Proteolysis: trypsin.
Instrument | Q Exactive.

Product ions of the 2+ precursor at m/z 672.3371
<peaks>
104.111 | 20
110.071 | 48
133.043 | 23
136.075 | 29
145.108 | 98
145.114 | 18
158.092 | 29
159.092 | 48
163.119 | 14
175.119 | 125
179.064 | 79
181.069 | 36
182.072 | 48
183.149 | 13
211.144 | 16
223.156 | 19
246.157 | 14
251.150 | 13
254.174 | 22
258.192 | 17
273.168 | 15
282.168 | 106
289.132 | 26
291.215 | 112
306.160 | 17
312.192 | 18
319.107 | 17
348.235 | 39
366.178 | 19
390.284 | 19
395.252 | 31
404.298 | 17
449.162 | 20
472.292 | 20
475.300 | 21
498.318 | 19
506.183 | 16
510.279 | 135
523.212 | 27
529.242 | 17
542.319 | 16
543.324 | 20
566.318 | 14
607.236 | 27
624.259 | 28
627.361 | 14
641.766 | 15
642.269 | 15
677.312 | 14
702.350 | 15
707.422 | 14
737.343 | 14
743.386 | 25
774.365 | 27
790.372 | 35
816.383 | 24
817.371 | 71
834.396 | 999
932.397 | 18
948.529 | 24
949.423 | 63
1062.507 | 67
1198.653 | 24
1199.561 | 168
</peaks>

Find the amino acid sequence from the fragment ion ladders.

Precursor (2+) at m/z 672.3371: neutral mass 1342.660 Da.

In the y series, reading runs from the C-terminus and begins at water plus a proton (19.018):
y1 175.119: +156.101 = R
y2 306.160: +131.041 = M
y4 523.212: +217.052 = a gap that could be C(+57.02) + G
y5 624.259: +101.047 = T
y6 737.343: +113.084 = L/I
y7 834.396: +97.053 = P
y8 949.423: +115.027 = D
y9 1062.507: +113.084 = L/I
Gap between the last y ion and the whole peptide (MH+): 281.16 = H with the terminal +144.10

The b-ion series, read from the N-terminus, with a start of 1.007 (one proton):
b1 282.168: +281.161 = H with the terminal +144.10
b2 395.252: +113.084 = L/I
b3 510.279: +115.027 = D

These singly charged ions give only part of the sequence: (itraq4)-HLDPLT[gap 217.052]MR. L is written for L/I.

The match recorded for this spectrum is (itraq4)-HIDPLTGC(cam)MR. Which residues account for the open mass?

217.052 Da is GC(cam), whose residues add up to 217.052.
Calculated mass 1342.661 Da; observed 1342.660 Da.

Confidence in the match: firm
Marked peaks: y1 at 175.119 | y2 at 306.160 | y4 at 523.212 | y5 at 624.259 | y6 at 737.343 | y7 at 834.396 | y8 at 949.423 | y9 at 1062.507 | b1 at 282.168 | b2 at 395.252 | b3 at 510.279 | y1-NH3 at 158.092 | y2-NH3 at 289.132 | y3-NH3 at 449.162 | y4-NH3 at 506.183 | y5-NH3 at 607.236 | y7-H2O at 816.383 | y7-NH3 at 817.371 | y8-NH3 at 932.397 | a1 at 254.174 | int(PL-CO) at 183.149 | int(PL) at 211.144 | int(PLT) at 312.192 | int(TGC(cam)) at 319.107 | int(PLTGC(cam)) at 529.242 | imm H at 110.071 | imm C(cam) at 133.043 | intact tag at 145.108